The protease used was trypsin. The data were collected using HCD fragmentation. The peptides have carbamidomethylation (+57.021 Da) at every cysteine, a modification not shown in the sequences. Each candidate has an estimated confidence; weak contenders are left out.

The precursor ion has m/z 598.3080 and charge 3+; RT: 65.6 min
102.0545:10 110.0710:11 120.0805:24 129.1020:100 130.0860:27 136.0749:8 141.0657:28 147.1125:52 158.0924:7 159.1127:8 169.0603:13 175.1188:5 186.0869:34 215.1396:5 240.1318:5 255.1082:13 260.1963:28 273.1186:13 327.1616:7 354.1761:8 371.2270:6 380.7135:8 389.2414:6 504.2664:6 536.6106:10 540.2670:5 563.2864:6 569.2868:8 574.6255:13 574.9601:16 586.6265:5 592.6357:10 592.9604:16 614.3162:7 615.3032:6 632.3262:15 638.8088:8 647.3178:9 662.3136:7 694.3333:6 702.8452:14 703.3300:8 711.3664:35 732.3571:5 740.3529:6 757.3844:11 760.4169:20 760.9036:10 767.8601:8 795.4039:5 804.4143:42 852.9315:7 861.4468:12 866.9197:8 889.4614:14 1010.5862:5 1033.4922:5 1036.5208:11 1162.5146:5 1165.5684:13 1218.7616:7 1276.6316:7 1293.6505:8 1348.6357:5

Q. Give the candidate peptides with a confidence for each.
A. ANSVKQEFEKQDELK
Reliability: 99%

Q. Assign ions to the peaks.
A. immonium E = 102.0545; immonium F = 120.0805; y1-18 = 129.1020; y1-17 = 130.0860; y1 = 147.1125; a2 = 158.0924; b2-17 = 169.0603; b2 = 186.0869; b3-18 = 255.1082; y2 = 260.1963; b3 = 273.1186; b4-18 = 354.1761; y3-18 = 371.2270; y6(2+) = 380.7135; y3 = 389.2414; y4 = 504.2664; y13(3+) = 536.6106; y14(3+) = 574.6255; y14(3+) isotope = 574.9601; prec-17(3+) = 592.6357; y5-18 = 614.3162; y5-17 = 615.3032; y5 = 632.3262; y10-17(2+) = 638.8088; y10(2+) = 647.3178; b12-17(2+) = 694.3333; b12(2+) = 702.8452; y11(2+) = 711.3664; b7-17 = 740.3529; b7 = 757.3844; y6 = 760.4169; y12(2+) = 760.9036; y13-18(2+) = 795.4039; y13(2+) = 804.4143; y14-17(2+) = 852.9315; y14(2+) = 861.4468; y7 = 889.4614; b9 = 1033.4922; y8 = 1036.5208; y9 = 1165.5684